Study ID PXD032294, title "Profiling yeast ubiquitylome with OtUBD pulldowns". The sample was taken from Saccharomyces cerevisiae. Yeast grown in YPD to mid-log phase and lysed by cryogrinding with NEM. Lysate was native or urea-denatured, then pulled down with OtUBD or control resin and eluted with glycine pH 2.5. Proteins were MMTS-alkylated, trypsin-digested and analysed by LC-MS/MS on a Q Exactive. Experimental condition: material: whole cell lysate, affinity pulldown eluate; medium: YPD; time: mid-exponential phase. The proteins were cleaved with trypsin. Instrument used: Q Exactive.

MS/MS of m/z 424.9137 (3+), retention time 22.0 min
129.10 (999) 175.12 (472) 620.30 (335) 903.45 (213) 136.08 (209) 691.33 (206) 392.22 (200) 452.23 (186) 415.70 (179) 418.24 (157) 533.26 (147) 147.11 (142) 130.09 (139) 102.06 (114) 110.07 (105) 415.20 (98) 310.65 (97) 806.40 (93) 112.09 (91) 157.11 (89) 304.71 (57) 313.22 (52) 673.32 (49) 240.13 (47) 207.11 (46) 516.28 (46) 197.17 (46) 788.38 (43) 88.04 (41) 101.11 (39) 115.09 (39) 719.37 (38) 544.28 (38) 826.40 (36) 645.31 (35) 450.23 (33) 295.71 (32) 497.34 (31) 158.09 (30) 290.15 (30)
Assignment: KIKPSVSDKDR, probability 0.99
Mods: none
Formula: C54H97N17O18
Monoisotopic mass: 1271.7197 Da
Bonds covered: 9 of 10
Protein: Ribosome biogenesis ATPase RIX7 (RIX7, Q07844)
Neutral mass: 1271.719 Da
Marked peaks:
129.10 (999)[?] 175.12 (472)[y1] 620.30 (335)[y5] 903.45 (213)[y8] 136.08 (209)[?] 691.33 (206)[?] 392.22 (200)[?] 452.23 (186)[y8²⁺] 415.70 (179)[?] 418.24 (157)[y3] 533.26 (147)[y4] 147.11 (142)[?] 130.09 (139)[?] 102.06 (114)[?] 110.07 (105)[?] 415.20 (98)[?] 310.65 (97)[y5²⁺] 806.40 (93)[y7] 112.09 (91)[immonium R-NH3] 157.11 (89)[y1-H2O] 304.71 (57)[?] 313.22 (52)[?] 673.32 (49)[?] 240.13 (47)[?] 207.11 (46)[?] 516.28 (46)[y9²⁺] 197.17 (46)[?] 788.38 (43)[?] 88.04 (41)[immonium D] 101.11 (39)[a1] 115.09 (39)[?] 719.37 (38)[y6] 544.28 (38)[?] 826.40 (36)[?] 645.31 (35)[?] 450.23 (33)[?] 295.71 (32)[?] 497.34 (31)[?] 158.09 (30)[y1-NH3] 290.15 (30)[y2]